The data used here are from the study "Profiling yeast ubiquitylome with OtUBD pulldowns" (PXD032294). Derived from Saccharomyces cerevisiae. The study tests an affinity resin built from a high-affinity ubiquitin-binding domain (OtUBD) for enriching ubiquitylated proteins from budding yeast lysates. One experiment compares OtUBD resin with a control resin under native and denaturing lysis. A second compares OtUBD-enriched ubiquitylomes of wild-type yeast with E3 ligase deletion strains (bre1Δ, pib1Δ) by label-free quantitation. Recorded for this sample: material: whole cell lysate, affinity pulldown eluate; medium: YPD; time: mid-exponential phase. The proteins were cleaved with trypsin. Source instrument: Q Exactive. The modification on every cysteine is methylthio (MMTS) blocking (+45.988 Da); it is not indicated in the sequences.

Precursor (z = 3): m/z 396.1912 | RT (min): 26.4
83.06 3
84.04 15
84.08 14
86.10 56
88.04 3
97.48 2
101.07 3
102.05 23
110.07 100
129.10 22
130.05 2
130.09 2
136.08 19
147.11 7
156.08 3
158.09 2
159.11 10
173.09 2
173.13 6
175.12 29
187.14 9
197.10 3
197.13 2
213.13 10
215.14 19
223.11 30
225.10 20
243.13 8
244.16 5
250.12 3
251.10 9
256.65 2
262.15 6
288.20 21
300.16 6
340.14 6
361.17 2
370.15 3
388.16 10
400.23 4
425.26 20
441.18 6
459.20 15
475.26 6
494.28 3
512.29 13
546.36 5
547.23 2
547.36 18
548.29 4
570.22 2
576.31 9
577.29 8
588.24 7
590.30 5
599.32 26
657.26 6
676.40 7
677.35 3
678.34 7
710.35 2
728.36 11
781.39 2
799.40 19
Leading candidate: HSYAQ[+0.9840]SSHIR 99%
Elemental formula: C50H75N17O17
Mass error: -0.8 ppm
Intensity explained: 64%
Backbone bonds with an ion: 8 of 9
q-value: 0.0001
Neutral mass: 1185.552 Da
Residues the ladder does not order: H1-S2
Fragment annotation:
m/z 175.12: y1
m/z 288.20: y2
m/z 425.26: y3
m/z 213.13: y3++
m/z 512.29: y4
m/z 256.65: y4++
m/z 599.32: y5
m/z 300.16: y5++
m/z 728.36: y6
m/z 799.40: y7
m/z 225.10: b2
m/z 388.16: b3
m/z 459.20: b4
m/z 588.24: b5
m/z 158.09: y1-NH3
m/z 494.28: y4-H2O
m/z 710.35: y6-H2O
m/z 781.39: y7-H2O
m/z 370.15: b3-H2O
m/z 441.18: b4-H2O
m/z 570.22: b5-H2O
m/z 657.26: b6-H2O
m/z 197.10: a2
m/z 223.11: int. SY-CO
m/z 251.10: int. SY
m/z 86.10: immonium L/I
m/z 110.07: immonium H
m/z 136.08: immonium Y